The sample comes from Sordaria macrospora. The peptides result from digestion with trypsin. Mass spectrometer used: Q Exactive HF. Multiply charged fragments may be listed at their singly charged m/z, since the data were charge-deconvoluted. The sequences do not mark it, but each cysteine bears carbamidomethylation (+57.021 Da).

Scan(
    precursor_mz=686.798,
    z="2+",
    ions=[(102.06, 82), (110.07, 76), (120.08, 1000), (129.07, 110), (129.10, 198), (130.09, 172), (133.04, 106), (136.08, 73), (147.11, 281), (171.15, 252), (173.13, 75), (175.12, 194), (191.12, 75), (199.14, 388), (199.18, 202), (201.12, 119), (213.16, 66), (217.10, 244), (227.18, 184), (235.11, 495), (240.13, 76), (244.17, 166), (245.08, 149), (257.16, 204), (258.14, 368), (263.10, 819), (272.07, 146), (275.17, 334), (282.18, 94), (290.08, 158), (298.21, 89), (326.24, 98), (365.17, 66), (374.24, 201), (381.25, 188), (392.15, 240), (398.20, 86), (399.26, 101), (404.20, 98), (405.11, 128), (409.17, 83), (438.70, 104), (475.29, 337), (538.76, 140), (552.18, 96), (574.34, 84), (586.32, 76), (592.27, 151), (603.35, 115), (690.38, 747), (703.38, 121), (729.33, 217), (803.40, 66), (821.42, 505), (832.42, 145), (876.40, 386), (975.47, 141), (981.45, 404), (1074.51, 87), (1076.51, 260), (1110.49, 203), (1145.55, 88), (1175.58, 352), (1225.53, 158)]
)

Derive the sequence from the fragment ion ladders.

The precursor is at m/z 686.798, its charge is 2+, and its neutral mass is 1371.581 Da.

In the y series, reading runs from the C-terminus and begins at water plus a proton (19.018):
y1 147.11: +128.09 = K
y2 275.17: +128.06 = Q
y3 374.24: +99.07 = V
y4 475.29: +101.05 = T
y5 603.35: +128.06 = Q
y6 690.38: +87.03 = S
y7 821.42: +131.04 = M
y8 981.45: +160.03 = C(+57.02)
y9 1110.49: +129.04 = E
y10 1225.53: +115.04 = D
Subtracting the last y ion from MH+: 147.06 = F

Beginning at a proton (1.007), read the b ions from the N-terminus:
b2 263.10: +262.09 = a gap that could be D + F, or M + M
b3 392.15: +129.05 = E
b4 552.18: +160.03 = C(+57.02)

The peptide in the match is FDECMSQTVQK, at 1371.580 Da by calculation.

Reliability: near certain
Peak assignments:
m/z 120.08: immonium F
m/z 263.10: b2
m/z 690.38: y6
m/z 821.42: y7
m/z 235.11: a2
m/z 981.45: y8
m/z 258.14: y2-NH3
m/z 475.29: y4
m/z 275.17: y2
m/z 147.11: y1
m/z 392.15: b3
m/z 257.16: y2-H2O
m/z 1110.49: y9
m/z 374.24: y3
m/z 129.10: y1-H2O
m/z 130.09: y1-NH3
m/z 290.08: int. EC
m/z 1225.53: y10
m/z 245.08: int. DE
m/z 272.07: int. EC-H2O
m/z 405.11: int. DEC
m/z 201.12: int. TV
m/z 603.35: y5
m/z 133.04: immonium C(cam)
m/z 552.18: b4
m/z 102.06: immonium E
m/z 586.32: y5-NH3
m/z 173.13: int. TV-CO